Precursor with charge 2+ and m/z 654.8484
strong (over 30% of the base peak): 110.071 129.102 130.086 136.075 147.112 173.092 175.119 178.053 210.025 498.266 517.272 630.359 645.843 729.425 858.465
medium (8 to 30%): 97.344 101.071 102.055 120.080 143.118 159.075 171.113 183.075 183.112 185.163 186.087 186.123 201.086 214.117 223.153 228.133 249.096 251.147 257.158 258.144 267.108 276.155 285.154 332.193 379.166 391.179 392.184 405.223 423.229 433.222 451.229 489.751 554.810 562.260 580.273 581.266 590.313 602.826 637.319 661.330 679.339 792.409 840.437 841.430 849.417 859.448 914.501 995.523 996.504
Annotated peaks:
* 147.112 = y(1)
* 332.193 = y(3)
* 517.272 = y(5)
* 630.359 = y(6)
* 729.425 = y(7)
* 858.465 = y(8)
* 995.523 = y(9)
* 498.266 = y(9) 2+
* 554.810 = y(10) 2+
* 201.086 = b(2)
* 451.229 = b(4)
* 580.273 = b(5)
* 679.339 = b(6)
* 129.102 = y(1)-H2O
* 130.086 = y(1)-NH3
* 258.144 = y(2)-NH3
* 841.430 = y(8)-NH3
* 489.751 = y(9)-NH3 2+
* 183.075 = b(2)-H2O
* 433.222 = b(4)-H2O
* 562.260 = b(5)-H2O
* 661.330 = b(6)-H2O
* 102.055 = a(1)
* 173.092 = a(2)
* 645.843 = prec-H2O 2+
* 143.118 = int(LG-CO)
* 171.113 = int(LG)
* 186.087 = int(GQ)
* 249.096 = int(HE-H2O)
* 267.108 = int(HE)
* 101.071 = immonium Q
* 110.071 = immonium H
Best hit: EALHEVLGQGQK
Estimated probability: 99%
Close rivals: -
Elemental formula: C56H93N17O19 | Calculated mass: 1307.6834 Da | Precursor mass error: -0.9 ppm | Bond coverage: 8 of 11 | Precursor neutral mass: 1307.682 Da | Stretches of unproven order: E1-A2, G8-Q9, G10-Q11

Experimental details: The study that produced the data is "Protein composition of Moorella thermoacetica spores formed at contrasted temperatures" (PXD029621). Sample species: Moorella thermoacetica ATCC 39073. Recorded for this sample: strain: ATCC 39073; material: spores; treatment: sporulation at 55 °C; medium: meat liver agar; extract: total spore protein extract. Enzyme: trypsin. Spectra were recorded on Exactive Plus using HCD fragmentation.